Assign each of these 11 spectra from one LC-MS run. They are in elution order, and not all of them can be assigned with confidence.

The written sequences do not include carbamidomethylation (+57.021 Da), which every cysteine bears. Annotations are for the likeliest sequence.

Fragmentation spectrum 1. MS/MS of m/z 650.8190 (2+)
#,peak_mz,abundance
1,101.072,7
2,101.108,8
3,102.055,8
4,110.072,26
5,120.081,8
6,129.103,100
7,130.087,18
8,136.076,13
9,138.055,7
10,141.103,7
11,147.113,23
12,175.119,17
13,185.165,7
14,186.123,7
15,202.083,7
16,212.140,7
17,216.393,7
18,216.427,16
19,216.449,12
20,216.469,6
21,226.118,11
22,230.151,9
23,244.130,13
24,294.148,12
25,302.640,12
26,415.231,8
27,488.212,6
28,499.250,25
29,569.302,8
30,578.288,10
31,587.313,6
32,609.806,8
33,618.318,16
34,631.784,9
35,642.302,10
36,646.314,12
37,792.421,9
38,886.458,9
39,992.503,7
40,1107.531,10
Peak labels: a1 101.11; imm. E 102.06; y1-H2O 129.10; y1-NH3 130.09; imm. Y 136.08; y1 147.11; b2-H2O 226.12; y2-CH4SO 230.15; b2 244.13; y2 294.15; y4-CH4SO 415.23; prec-CH4SO++ 618.32; y5 642.30; y7-CH4SO 792.42; y9-CH4SO 992.50; y10-CH4SO 1107.53
Peptide call: KDAETLYNAM[Oxidation]K with an M+1 precursor (80%)

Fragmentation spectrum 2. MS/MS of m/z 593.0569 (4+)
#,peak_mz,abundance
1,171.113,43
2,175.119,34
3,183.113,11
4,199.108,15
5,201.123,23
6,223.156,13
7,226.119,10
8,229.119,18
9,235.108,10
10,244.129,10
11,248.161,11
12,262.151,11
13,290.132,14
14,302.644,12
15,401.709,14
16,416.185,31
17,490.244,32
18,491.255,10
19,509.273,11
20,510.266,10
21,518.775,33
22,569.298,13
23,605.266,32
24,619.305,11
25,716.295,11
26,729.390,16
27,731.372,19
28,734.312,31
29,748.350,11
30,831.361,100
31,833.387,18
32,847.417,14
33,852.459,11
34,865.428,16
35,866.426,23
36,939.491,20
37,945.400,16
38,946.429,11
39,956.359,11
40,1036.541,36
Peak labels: b2 171.11; y2 248.16; y4 509.27; y9-NH3++ 510.27; y9++ 518.78; y10++ 569.30; y7 852.46; b16++ 866.43; y8 939.49; y9 1036.54
Peptide call: AVLDFDKEVVDTPSTNKFNTK with an M+1 precursor (90%)

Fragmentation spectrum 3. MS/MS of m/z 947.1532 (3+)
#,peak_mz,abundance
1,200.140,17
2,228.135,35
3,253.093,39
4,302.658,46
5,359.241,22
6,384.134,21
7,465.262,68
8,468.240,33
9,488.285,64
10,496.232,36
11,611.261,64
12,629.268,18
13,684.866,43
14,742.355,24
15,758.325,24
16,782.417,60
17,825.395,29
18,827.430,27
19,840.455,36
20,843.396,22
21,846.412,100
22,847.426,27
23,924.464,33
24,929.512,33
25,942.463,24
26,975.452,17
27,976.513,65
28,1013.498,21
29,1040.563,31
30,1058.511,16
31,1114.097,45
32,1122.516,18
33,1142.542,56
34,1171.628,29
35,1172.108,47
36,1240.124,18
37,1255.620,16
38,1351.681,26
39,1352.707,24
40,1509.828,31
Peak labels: a3 200.14; b3 228.14; internal HD 253.09; y3 359.24; internal MHD 384.13; y8++ 465.26; a5 468.24; y4 488.29; b5 496.23; b6 611.26; y12++ 684.87; b7 758.33; y15++ 840.46; y8 929.51; y18++ 976.51; y19++ 1040.56; y20++ 1114.10; b23++ 1240.12; y12-NH3 1351.68
Peptide call: GGIMHDFKGNTPTIPINDLRGDEAIR with an M+2 precursor (90%)

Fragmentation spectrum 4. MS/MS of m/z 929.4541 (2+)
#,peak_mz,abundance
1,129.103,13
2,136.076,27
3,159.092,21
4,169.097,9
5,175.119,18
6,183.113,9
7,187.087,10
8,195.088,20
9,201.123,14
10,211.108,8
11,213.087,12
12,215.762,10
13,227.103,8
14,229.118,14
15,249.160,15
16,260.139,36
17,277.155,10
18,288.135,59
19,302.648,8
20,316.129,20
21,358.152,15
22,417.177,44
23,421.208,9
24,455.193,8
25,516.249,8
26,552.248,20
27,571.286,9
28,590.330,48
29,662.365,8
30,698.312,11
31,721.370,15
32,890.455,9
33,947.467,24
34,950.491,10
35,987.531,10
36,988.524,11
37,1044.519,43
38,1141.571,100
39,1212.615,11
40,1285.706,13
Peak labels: y1-H2O 129.10; imm. W 159.09; internal AP 169.10; internal EV-CO 201.12; internal EV-H2O 211.11; internal PE 227.10; internal EV 229.12; a2 260.14; b2 288.14; internal WE 316.13; b3 417.18; internal PPPE 421.21; internal PPEM 455.19; b4 516.25; internal PPPEM 552.25; y10++ 571.29; y5 590.33; b6-H2O 698.31; y6 721.37; y8 947.47; y9 1044.52; y10 1141.57; y11 1212.62
Peptide call: TWEVEAPPPEMPAFQK with an M+1 precursor (99%)

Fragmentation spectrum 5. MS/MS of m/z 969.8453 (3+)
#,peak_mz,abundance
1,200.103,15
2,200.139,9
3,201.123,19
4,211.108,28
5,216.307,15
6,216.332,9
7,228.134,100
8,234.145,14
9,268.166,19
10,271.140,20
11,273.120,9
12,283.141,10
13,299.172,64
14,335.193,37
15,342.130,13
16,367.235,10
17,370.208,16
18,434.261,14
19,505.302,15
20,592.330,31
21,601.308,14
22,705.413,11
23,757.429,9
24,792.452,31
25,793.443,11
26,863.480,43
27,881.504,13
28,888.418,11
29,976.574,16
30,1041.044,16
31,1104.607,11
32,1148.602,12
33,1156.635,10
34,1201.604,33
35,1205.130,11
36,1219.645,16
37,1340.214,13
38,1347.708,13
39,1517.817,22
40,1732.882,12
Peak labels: internal QA 200.10; a2 200.14; internal IS 201.12; b2-NH3 211.11; b2 228.13; y2 234.15; internal QAA 271.14; internal SNA 273.12; b3 299.17; y3 335.19; b4 370.21; y4 434.26; y5 505.30; y6 592.33; y7 705.41; y8 792.45; y9 863.48; y10 976.57; y20++ 1041.04; y11 1104.61; b23++ 1201.60; y23++ 1205.13; y12 1219.65; y26++ 1340.21; y13 1347.71; y15 1517.82
Peptide call: VQAAQNTISNAYKGIQDQLASLSAVTSK with an M+1 precursor (98%)

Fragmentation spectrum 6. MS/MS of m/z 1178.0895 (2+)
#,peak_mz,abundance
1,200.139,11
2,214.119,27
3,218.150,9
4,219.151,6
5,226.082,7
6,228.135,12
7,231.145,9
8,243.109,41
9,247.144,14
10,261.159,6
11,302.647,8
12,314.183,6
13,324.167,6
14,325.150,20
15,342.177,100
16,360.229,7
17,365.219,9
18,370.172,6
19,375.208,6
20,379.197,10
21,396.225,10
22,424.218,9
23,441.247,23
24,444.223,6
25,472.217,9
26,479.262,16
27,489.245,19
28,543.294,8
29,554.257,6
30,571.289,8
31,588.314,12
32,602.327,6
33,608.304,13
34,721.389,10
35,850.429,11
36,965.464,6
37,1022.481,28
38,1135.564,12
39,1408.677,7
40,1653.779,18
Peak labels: y2-H2O 200.14; b2 214.12; y2 218.15; internal VF-CO 219.15; internal QV 228.14; internal NQ 243.11; internal VF 247.14; internal FI 261.16; a3 314.18; b3-H2O 324.17; b3-NH3 325.15; b3 342.18; internal VFI 360.23; y3 365.22; b4-NH3 424.22; b4 441.25; y4 479.26; internal NQVF 489.25; b5-NH3 571.29; b5 588.31; y5 608.30; y6 721.39; y7 850.43; y8 965.46; y9 1022.48; y10 1135.56; y12 1408.68; y15 1653.78
Peptide call: VNQVFIGSTCLLGDELENFAK with an M+1 precursor (99%)

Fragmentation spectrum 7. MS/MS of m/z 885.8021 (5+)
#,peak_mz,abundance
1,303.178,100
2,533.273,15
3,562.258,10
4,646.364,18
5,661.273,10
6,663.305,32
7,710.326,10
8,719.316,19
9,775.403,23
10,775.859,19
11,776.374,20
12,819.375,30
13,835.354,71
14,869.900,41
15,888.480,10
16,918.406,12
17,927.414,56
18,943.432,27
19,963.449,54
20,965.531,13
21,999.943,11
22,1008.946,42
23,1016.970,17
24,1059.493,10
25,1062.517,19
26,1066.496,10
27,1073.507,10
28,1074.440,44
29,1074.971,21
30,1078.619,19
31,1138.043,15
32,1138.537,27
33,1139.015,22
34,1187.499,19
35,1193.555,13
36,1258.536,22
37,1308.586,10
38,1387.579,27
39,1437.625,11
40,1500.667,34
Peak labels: y2 303.18; internal KQEF 533.27; y5 562.26; y6 663.31; y13++ 719.32; y14++ 775.86; y15++ 819.38; y8 835.35; y16++ 869.90; y17-H2O++ 918.41; y17++ 927.41; b16++ 943.43; y9 963.45; y18-H2O++ 999.94; y18++ 1008.95; b17++ 1016.97; y10 1062.52; b18++ 1073.51; b10 1187.50; y11 1193.56; b11 1258.54; y12 1308.59; b12 1387.58; y13 1437.63; b13 1500.67
Peptide call: MIMAHCNTDLAEIKQEFLEMYDTSLEDMVKGDTSGDQR with an M+3 precursor (99%)

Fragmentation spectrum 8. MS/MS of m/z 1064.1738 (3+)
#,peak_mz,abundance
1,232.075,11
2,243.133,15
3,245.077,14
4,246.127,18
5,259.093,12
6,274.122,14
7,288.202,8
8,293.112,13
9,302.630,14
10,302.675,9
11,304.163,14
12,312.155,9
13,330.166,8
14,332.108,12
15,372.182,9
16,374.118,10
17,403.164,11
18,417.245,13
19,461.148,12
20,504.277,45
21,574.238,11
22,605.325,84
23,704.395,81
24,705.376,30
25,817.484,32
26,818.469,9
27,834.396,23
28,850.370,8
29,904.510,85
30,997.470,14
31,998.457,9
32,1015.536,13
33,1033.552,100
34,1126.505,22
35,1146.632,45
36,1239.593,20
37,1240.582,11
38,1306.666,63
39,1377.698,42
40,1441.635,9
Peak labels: internal AC 232.08; internal LE 243.13; internal DE 245.08; internal CL-CO 246.13; internal EE 259.09; internal CL 274.12; internal EY 293.11; y2 304.16; internal ELS-H2O 312.16; internal ELS 330.17; internal SDE 332.11; b3 372.18; internal DEE 374.12; internal CLE 403.16; y3 417.25; internal SDEE 461.15; y4 504.28; y5 605.33; y6 704.40; y7 817.48; b7 834.40; b14++ 850.37; y8 904.51; b8 997.47; y9-H2O 1015.54; y9 1033.55; b9 1126.51; y10 1146.63; b10 1239.59; y11 1306.67; y12 1377.70; b12 1441.64
Peptide call: KENYGLEYELSDEELACLESLVTSLER with an M+1 precursor (99%)

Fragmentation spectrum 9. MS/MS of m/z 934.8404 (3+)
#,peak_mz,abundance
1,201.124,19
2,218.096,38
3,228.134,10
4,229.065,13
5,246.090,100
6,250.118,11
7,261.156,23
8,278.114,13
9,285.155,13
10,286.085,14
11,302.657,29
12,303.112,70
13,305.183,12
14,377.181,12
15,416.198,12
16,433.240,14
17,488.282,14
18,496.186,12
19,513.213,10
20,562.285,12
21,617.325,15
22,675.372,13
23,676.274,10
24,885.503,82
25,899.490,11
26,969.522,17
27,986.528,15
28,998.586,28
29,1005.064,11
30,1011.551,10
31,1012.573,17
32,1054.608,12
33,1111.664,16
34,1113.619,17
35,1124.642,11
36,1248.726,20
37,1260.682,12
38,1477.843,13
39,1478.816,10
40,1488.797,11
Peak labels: y2-NH3 201.12; a2 218.10; internal LN 228.13; b2-NH3 229.07; b2 246.09; internal NY-CO 250.12; internal NY 278.11; internal GLN 285.16; b3-NH3 286.09; b3 303.11; y3 305.18; internal NYV 377.18; b4 416.20; y4 433.24; b5-NH3 513.21; y5 562.29; y6 675.37; b6-NH3 676.27; y8 885.50; y9 998.59; y18++ 1005.06; y19++ 1054.61; y10 1111.66; y11 1248.73; y13 1477.84
Peptide call: NMGLNYVASFLLTQHLLPLLEQSAK with an M+2 precursor (95%)

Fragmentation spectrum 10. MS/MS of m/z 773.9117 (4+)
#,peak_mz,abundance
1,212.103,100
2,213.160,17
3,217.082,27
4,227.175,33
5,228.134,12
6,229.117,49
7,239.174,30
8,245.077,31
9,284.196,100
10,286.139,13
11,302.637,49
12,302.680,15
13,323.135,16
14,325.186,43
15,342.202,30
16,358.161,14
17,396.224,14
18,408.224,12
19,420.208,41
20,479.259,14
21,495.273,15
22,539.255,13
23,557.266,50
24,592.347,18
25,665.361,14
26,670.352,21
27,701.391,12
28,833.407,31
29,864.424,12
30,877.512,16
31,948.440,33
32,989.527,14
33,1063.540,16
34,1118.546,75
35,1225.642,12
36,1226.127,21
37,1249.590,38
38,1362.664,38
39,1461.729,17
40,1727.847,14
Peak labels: internal PN 212.10; internal VI 213.16; internal SE 217.08; internal II 227.18; internal NI 228.13; internal ID 229.12; internal DE 245.08; b3 284.20; internal GLD 286.14; internal PNI 325.19; internal IID 342.20; internal IDE 358.16; internal PNIA 396.22; y4 420.21; internal LHEV 479.26; y5-H2O 539.26; y5 557.27; y6 670.35; y7 833.41; y15++ 864.42; y8 948.44; y19++ 1063.54; y10 1118.55; y22++ 1225.64; y11 1249.59; y12 1362.66; y13 1461.73; y15 1727.85
Peptide call: AVIIDEPNIATILHEVLMGLDYLHSEGK with an M+2 precursor (90%)

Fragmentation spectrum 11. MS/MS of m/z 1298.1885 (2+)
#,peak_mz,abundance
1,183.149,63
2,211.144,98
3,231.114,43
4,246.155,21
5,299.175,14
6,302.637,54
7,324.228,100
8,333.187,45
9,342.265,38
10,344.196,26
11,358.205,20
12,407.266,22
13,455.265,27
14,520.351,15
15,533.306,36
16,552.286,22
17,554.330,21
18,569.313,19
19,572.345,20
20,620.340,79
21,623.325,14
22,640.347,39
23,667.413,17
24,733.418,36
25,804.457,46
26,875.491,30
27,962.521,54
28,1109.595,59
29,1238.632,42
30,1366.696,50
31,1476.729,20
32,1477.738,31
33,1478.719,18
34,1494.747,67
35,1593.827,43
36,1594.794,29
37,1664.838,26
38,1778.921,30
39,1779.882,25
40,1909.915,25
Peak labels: internal LP-CO 183.15; internal LP 211.14; b2-H2O 231.11; y2 246.16; internal LPL 324.23; y3 333.19; b3-H2O 344.20; internal PLLM 455.27; y5 533.31; b5-H2O 554.33; internal PLLMN 569.31; b5 572.35; y6 620.34; internal PLLMNA 640.35; b6-H2O 667.41; y7 733.42; y8 804.46; y9 875.49; y10 962.52; y11 1109.60; y12 1238.63; y13 1366.70; y14-H2O 1476.73; y14-NH3 1477.74; y14 1494.75; y15 1593.83; y16 1664.84; y17 1778.92; y18 1909.92
Peptide call: FTLPLLMNAVQQEFSAALSSISAR with an M+1 precursor (98%)

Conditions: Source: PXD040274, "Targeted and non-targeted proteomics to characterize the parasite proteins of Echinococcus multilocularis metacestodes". Sample species: Echinococcus multilocularis. The sample: material: metacestode vesicle tissue; method: nanoLC C18, Q Exactive, data-dependent label-free. Digest: trypsin. Fragmentation was done with HCD.